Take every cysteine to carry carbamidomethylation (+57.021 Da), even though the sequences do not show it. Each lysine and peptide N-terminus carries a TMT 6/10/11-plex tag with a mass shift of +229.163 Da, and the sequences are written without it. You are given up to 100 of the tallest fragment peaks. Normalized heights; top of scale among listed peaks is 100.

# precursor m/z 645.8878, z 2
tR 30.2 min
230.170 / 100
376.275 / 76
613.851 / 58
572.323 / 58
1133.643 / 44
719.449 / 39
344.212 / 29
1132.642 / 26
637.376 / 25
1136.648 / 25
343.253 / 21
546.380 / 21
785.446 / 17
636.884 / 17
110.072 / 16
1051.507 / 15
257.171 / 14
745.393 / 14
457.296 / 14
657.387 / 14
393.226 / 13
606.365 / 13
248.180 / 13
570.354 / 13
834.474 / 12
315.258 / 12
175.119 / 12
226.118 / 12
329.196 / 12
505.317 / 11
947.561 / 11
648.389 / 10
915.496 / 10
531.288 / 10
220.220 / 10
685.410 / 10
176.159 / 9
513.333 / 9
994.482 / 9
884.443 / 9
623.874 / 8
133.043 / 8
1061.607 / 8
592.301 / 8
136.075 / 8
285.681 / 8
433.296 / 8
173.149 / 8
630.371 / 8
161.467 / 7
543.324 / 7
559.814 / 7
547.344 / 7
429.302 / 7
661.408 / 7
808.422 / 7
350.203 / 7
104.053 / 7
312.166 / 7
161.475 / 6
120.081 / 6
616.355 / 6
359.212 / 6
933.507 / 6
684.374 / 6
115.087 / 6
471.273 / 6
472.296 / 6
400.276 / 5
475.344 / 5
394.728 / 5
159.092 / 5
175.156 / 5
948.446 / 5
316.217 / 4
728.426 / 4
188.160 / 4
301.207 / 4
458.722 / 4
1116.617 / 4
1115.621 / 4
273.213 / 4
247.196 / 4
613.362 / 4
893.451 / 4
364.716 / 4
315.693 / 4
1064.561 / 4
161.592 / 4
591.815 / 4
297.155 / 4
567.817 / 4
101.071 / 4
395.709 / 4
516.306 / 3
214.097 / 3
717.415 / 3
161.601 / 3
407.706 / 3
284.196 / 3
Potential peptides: {"NLDLTEK": "50%", "NIDLTEK": "50%"}
I/L variants: identical fragment masses.
Precursor neutral mass: 1289.761 Da
Peak annotations for the leading candidate: {"230.170": "whole tag", "316.217": "a1", "344.212": "b1", "376.275": "y1", "429.302": "a2", "457.296": "b2", "505.317": "y2", "572.323": "b3", "606.365": "y3", "636.884": "precursor-H2O^2", "637.376": "precursor-NH3^2", "685.410": "b4", "719.449": "y4", "834.474": "y5", "915.496": "b6", "947.561": "y6"}

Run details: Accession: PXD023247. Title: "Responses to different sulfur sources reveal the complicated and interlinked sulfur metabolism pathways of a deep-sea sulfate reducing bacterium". Organism: Oceanidesulfovibrio marinus. The peptides result from digestion with trypsin. Acquisition: HCD on Q Exactive Plus.